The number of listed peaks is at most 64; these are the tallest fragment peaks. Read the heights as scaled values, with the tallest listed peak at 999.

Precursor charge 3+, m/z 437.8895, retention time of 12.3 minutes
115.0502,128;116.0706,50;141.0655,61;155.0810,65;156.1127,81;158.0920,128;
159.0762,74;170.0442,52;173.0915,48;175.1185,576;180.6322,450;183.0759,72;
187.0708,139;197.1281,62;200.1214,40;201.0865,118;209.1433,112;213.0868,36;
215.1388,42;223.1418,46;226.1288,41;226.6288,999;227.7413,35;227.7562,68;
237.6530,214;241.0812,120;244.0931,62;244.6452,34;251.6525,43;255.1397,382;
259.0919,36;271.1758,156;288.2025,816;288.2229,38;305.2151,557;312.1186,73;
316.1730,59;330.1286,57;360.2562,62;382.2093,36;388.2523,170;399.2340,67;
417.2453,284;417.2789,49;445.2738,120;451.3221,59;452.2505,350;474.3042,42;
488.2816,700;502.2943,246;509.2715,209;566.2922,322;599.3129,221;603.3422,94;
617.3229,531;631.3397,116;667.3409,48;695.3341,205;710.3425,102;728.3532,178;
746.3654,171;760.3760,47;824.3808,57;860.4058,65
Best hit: (tmtpro)-M(ox)GGEEAEIR (confidence 0.99)
Mods: a TMTpro tag on the N-terminus and oxidation on M1 | Elemental formula: C47[13C]7H91N13[15N]2O20S | Theoretical neutral mass: 1310.6461 Da | Intensity explained: 67% | Bond coverage: 8 of 8 | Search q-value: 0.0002 | Protein: ATP-dependent RNA helicase A (DHX9, Q08211) | Precursor neutral mass: 1310.647 Da | Residues whose order the peaks leave open: none
Fragment matches: 115.0502 -> int. GG; 158.0920 -> y1-NH3; 159.0762 -> int. GE-CO; 173.0915 -> int. EA-CO; 175.1185 -> y1; 183.0759 -> int. EA-H2O; 187.0708 -> int. GE; 200.1214 -> y3-H2O^2+; 201.0865 -> int. EA; 241.0812 -> int. EE-H2O; 244.0931 -> int. GGE; 244.6452 -> y4^2+; 259.0919 -> int. EE; 271.1758 -> y2-NH3; 288.2025 -> y2; 305.2151 -> whole tag; 312.1186 -> int. EEA-H2O; 330.1286 -> int. EEA; 399.2340 -> y3-H2O; 417.2453 -> y3; 445.2738 -> b2-CH4SO; 452.2505 -> b1; 488.2816 -> y4; 502.2943 -> b3-CH4SO; 509.2715 -> b2; 566.2922 -> b3; 599.3129 -> y5-H2O; 617.3229 -> y5; 631.3397 -> b4-CH4SO; 667.3409 -> a4; 695.3341 -> b4; 728.3532 -> y6-H2O; 746.3654 -> y6; 760.3760 -> b5-CH4SO; 824.3808 -> b5; 860.4058 -> y8

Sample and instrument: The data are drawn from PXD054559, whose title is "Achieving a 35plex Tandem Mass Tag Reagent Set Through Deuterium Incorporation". Biological source: Homo sapiens. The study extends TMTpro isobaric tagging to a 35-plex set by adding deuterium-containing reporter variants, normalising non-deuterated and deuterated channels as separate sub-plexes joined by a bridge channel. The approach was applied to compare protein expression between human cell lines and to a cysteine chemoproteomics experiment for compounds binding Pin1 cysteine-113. The sample: material: cells. The peptides result from digestion with trypsin. Acquired with HCD fragmentation.